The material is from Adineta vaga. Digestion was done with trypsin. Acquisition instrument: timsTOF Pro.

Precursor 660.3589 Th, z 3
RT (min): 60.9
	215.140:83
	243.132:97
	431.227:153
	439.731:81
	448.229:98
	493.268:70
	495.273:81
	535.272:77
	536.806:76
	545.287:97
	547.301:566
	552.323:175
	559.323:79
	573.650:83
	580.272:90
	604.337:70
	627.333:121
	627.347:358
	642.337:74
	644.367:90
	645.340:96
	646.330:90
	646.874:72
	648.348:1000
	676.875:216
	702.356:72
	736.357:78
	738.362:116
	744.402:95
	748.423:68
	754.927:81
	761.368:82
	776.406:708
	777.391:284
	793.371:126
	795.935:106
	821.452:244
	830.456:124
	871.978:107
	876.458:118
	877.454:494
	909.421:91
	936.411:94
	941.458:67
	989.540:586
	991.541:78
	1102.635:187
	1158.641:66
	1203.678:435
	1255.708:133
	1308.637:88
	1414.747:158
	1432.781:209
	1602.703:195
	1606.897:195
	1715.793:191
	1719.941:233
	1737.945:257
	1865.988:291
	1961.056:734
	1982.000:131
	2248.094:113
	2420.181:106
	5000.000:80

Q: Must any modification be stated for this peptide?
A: No reportable modification.

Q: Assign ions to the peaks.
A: 448.23 = y3 +SWR, 547.30 = y4 +V, 648.35 = y5 +T, 776.41 = y6 +Q, 877.45 = y7 +T, 1158.64 = y10 +PAL, 676.88 = y12^2+ +PP, 754.93 = y13^2+ +R, 1865.99 = y16 +EEV, 243.13 = b2 +LE, 627.35 = b5 +EVR, 821.45 = b7 +PP, 989.54 = b9 +PA, 495.27 = b9^2+, 1102.64 = b10 +L, 1203.68 = b11 +T, 1432.78 = b13 +QT, 795.94 = y14-NH3^2+, 1719.94 = y15-NH3, 1414.75 = b13-H2O, 215.14 = a2

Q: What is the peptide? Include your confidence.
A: LEEVRPPPALTQTVSWR
Posterior probability: 99%

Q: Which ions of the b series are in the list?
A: b2, b5, b7, b9, b10, b11 and b13.